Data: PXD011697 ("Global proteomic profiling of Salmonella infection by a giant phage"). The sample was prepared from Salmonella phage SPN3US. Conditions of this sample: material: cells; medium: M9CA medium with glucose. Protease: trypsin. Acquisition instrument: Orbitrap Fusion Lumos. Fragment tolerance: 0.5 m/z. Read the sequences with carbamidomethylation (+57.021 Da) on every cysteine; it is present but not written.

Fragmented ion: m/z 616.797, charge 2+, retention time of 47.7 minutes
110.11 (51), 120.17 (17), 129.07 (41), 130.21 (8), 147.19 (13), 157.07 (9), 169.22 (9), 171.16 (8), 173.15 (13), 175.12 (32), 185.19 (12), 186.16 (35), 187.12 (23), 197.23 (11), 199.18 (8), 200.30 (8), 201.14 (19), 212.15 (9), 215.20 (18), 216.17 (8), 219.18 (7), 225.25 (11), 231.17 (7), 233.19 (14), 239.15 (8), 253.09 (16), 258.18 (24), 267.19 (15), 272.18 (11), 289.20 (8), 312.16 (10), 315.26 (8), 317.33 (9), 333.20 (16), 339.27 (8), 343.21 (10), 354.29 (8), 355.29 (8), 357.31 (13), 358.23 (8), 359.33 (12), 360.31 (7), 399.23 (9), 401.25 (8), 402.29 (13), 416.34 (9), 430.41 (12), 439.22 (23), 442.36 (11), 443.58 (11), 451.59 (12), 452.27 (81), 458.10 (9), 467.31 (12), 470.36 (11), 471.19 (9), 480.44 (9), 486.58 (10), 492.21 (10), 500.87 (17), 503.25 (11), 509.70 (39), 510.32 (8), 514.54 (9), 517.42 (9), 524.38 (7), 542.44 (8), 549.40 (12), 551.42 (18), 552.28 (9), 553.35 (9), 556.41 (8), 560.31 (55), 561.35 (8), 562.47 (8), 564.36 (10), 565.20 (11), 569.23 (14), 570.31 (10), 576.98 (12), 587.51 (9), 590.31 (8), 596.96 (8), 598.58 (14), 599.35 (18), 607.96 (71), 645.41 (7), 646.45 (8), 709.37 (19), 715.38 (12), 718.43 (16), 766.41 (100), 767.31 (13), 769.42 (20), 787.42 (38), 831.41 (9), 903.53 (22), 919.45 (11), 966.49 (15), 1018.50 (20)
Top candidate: LTDHGCFLNR [0.99]
Modified residues: only the fixed ones
Calculated mass: 1231.5768 Da
Matched intensity: 40%
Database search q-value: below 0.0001
Observed mass: 1231.579 Da
Stretches of unproven order: none
Identified fragments: 175.12 is y1+ +R, 289.20 is y2+ +N, 402.29 is y3+ +L, 549.40 is y4+ +F, 709.37 is y5+ +C, 766.41 is y6+ +G, 903.53 is y7+ +H, 452.27 is y7++, 1018.50 is y8+ +D, 509.70 is y8++, 560.31 is y9++ +T, 215.20 is b2+ +LT, 467.31 is b4+ +DH, 524.38 is b5+ +G, 831.41 is b7+ +CF, 272.18 is y2-NH3+, 197.23 is b2-H2O+, 312.16 is b3-H2O+, 607.96 is parent-H2O++, 110.11 is imm. H, 120.17 is imm. F, 767.31 is y6+ M+1